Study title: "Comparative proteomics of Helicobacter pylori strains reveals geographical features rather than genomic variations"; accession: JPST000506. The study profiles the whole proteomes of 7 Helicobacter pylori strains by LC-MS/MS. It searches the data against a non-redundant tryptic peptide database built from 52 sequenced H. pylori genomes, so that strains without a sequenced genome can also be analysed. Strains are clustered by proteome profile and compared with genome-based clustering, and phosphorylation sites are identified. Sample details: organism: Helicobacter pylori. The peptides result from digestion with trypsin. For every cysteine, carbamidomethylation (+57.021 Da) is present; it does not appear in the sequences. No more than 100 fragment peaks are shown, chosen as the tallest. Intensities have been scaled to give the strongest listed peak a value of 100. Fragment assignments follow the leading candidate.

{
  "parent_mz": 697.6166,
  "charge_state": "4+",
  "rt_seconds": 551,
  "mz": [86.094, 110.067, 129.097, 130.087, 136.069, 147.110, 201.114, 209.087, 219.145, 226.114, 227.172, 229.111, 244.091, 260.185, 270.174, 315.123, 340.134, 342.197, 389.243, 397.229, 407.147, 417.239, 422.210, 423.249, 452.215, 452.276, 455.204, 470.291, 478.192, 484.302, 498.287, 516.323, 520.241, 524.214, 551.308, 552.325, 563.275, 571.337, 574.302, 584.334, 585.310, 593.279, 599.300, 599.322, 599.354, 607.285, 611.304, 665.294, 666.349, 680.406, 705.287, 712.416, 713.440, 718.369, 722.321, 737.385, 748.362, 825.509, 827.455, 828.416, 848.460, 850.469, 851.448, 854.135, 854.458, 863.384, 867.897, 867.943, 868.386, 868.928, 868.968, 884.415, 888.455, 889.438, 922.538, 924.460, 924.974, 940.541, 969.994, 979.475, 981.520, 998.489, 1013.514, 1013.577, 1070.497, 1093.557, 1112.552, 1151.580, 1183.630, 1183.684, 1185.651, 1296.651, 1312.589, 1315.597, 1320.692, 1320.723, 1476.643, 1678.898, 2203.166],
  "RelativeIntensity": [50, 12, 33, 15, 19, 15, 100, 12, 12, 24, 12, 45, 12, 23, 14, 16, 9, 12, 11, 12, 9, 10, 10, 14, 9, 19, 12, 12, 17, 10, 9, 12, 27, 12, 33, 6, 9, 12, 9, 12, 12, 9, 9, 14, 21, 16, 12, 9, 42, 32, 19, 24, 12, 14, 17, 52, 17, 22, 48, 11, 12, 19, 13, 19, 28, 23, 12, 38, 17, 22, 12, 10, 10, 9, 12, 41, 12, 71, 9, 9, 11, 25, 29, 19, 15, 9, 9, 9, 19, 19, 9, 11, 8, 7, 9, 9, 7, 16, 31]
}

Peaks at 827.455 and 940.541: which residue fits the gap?
The distance between the peaks is 113.086, which fits the residue mass of leucine or isoleucine (L/I), 113.084.

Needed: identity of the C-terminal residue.
K = lysine.

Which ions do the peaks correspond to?
147.110	y1 +K
551.308	y4 +QYI
666.349	y5 +D
737.385	y6 +A
850.469	y7 +L
1013.514	y8 +Y
1183.630	y10 +GL
1320.692	y11 +H
924.460	y16^2
2203.166	y19 +IEL
342.197	b3 +DIL
827.455	b7
940.541	b8 +L
130.087	y1-NH3
1093.557	y19-NH3^2
680.406	b6-H2O
922.538	b8-H2O
478.192	internal ADQY
520.241	internal DQYI
86.094	immonium L/I

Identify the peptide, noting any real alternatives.
1. DILDKIELIGNENHGLYLADQYIK: 0.99

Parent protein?
Ferritin (BB451_07300, A0AB73RD33, Helicobacter pylori), residues 136 to 159 (other genes whose proteins hold it: 5).

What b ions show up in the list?
b3, b7 and b8.

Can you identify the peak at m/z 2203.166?
m/z 2203.166 is identified as y19, representing the last 19 residues (IELIGNENHGLYLADQYIK), charge 1+.

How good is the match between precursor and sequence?
theoretical_mz=697.6195; error=-4.2 ppm.